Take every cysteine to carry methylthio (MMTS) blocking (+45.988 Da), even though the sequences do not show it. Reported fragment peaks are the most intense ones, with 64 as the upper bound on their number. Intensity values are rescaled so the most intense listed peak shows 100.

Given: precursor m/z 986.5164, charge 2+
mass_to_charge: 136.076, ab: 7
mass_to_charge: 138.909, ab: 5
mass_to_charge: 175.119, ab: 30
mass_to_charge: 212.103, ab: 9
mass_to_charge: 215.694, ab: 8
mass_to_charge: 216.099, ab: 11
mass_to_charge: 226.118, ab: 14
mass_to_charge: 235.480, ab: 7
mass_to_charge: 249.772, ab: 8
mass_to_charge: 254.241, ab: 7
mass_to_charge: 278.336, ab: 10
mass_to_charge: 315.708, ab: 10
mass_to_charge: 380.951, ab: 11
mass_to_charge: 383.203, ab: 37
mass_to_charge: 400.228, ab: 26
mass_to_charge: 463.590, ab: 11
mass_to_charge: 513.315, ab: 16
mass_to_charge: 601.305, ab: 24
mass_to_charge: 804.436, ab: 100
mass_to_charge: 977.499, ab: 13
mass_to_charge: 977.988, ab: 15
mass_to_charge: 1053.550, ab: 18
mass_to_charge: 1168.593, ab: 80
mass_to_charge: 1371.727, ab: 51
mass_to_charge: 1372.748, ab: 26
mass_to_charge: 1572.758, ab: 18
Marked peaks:
175.119	y1
400.228	y3
513.315	y4
804.436	y6
1371.727	y11
601.305	b6
1168.593	b11
383.203	y3-NH3
212.103	b3-H2O
216.099	int(SQ)
226.118	int(PQ)
136.076	imm. Y
Candidate sequences:
* ASASQRPIIEDYQLPQR (90%)
Modified residues: none
Chemical formula: C85H138N26O28
Monoisotopic mass: 1971.0174 Da
Precursor mass error: +0.4 ppm
Matched intensity: 71%
Backbone bonds with an ion: 5 of 16
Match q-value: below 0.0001
Organism: Diaphorina citri
Residues whose order the peaks leave open: A1-R6, P7-D11, Y12-Q13, P15-Q16

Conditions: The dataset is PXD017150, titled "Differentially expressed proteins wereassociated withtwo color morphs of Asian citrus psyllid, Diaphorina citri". Derived from Diaphorina citri. Peptides were produced with trypsin as the protease. MS/MS acquired on Q Exactive.